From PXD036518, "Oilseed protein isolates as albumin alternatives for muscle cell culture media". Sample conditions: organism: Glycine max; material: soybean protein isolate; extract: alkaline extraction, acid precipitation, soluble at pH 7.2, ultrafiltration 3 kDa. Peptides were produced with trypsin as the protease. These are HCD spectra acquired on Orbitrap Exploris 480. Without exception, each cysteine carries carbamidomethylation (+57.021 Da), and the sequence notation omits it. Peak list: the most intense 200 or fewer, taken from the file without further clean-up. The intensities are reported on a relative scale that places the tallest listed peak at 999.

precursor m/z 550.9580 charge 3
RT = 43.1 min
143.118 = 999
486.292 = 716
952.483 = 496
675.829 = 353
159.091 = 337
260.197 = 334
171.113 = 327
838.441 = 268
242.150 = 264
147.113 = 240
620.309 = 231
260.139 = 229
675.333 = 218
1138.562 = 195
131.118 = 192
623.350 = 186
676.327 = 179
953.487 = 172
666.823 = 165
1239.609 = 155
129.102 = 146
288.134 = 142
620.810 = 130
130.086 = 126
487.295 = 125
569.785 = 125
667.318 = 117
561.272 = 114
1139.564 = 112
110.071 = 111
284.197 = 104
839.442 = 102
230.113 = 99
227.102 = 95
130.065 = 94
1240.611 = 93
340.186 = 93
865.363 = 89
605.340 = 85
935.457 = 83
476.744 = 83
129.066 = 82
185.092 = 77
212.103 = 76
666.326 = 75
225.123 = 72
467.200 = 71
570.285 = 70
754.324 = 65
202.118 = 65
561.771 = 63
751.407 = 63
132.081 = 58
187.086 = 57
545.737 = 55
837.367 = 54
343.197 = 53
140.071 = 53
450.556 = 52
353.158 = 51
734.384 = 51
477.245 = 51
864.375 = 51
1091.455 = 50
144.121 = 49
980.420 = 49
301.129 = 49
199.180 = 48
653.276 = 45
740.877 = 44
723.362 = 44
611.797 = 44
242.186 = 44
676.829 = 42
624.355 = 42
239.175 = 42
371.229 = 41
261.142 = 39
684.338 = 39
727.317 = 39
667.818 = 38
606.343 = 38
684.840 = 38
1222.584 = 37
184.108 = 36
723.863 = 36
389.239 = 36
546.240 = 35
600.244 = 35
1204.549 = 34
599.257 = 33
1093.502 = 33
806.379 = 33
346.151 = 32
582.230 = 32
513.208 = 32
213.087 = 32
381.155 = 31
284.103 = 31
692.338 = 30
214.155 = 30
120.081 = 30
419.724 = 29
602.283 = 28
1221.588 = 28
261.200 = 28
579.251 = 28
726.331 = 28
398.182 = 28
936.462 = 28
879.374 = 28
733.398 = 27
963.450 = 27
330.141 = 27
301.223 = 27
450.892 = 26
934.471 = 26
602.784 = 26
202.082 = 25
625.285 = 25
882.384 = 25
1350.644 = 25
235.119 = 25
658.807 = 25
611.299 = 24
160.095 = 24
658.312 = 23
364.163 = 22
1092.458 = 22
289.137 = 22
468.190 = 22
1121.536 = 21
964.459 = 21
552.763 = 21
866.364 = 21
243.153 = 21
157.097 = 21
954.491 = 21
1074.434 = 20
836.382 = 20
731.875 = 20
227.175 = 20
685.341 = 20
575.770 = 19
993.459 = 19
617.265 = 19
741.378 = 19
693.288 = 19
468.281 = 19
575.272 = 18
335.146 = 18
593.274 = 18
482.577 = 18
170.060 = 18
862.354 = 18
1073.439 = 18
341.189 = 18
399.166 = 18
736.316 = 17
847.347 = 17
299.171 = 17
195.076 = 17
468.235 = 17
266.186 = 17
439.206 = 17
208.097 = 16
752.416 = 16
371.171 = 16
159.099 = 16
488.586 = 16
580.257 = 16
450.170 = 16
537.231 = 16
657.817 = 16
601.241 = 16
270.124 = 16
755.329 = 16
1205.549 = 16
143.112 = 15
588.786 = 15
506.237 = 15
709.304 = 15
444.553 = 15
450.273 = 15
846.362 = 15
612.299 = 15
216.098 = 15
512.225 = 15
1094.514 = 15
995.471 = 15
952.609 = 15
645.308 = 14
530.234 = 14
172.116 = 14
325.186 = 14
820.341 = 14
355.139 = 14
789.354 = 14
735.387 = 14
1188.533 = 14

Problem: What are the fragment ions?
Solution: 110.071 imm. H, 129.102 y1-H2O, 130.086 y1-NH3, 143.118 a2, 144.121 a2 13C, 147.113 y1, 159.091 imm. W, 160.095 imm. W 13C, 171.113 b2, 172.116 b2 13C, 199.180 internal-LI-CO, 202.082 internal-NS, 202.118 internal-QT-CO, 212.103 internal-QT-H2O, 214.155 internal-IQ-CO, 216.098 internal-SQ, 227.102 internal-PE, 227.175 internal-LI, 230.113 internal-QT, 235.119 internal-HP, 242.150 internal-IQ, 242.186 y2-H2O, 243.153 internal-IQ 13C, 260.139 internal-TW-CO, 260.197 y2, 261.142 internal-TW-CO 13C, 261.200 y2 13C, 266.186 b3-H2O, 270.124 internal-TW-H2O, 284.197 b3, 288.134 internal-TW, 289.137 internal-TW 13C, 301.129 internal-WN, 325.186 internal-IQT-H2O, 330.141 internal-NSQ, 335.146 internal-SQH-H2O, 340.186 internal-PEL, 341.189 internal-PEL 13C, 343.197 internal-IQT, 346.151 internal-HPE-H2O, 353.158 internal-SQH, 364.163 internal-HPE, 371.229 y3-H2O, 389.239 y3, 419.724 y7(2+), 467.200 internal-NSQH, 468.235 y8-NH3(2+), 468.281 y4-H2O, 476.744 y8(2+), 477.245 internal-HPEL, 486.292 y4, 487.295 y4 13C, 530.234 internal-QTWN, 561.272 y9-NH3(2+), 561.771 y9-NH3(2+) 13C, 569.785 y9(2+), 570.285 y9(2+) 13C, 605.340 y5-H2O, 606.343 y5-H2O 13C, 611.299 y10-H2O(2+), 611.797 y10-NH3(2+), 612.299 y10-NH3(2+) 13C, 620.309 y10(2+), 620.810 y10(2+) 13C, 623.350 y5, 624.355 y5 13C, 675.333 y11-H2O(2+), 675.829 y11-NH3(2+), 676.327 y11-NH3(2+) 13C, 676.829 y11-NH3(2+) 13C2, 684.338 y11(2+), 684.840 y11(2+) 13C, 685.341 y11(2+) 13C2, 731.875 y12-H2O(2+), 733.398 y6-H2O, 734.384 y6-NH3, 735.387 y6-NH3 13C, 740.877 y12(2+), 741.378 y12(2+) 13C, 751.407 y6, 752.416 y6 13C, 838.441 y7, 839.442 y7 13C, 934.471 y8-H2O, 935.457 y8-NH3, 936.462 y8-NH3 13C, 952.483 y8, 953.487 y8 13C, 954.491 y8 13C2, 1121.536 y9-NH3, 1138.562 y9, 1139.564 y9 13C, 1222.584 y10-NH3, 1239.609 y10, 1240.611 y10 13C, 1350.644 y11-NH3

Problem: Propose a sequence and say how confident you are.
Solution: GLIQTWNSQHPELK [0.99]

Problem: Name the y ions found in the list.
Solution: y1, y2, y3, y4, y5, y6, y7, y8, y9, y10, y11 and y12.

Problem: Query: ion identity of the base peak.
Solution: Assignment for m/z 143.118: a2, i.e. the first 2 residues (GL), charge 1+, minus CO.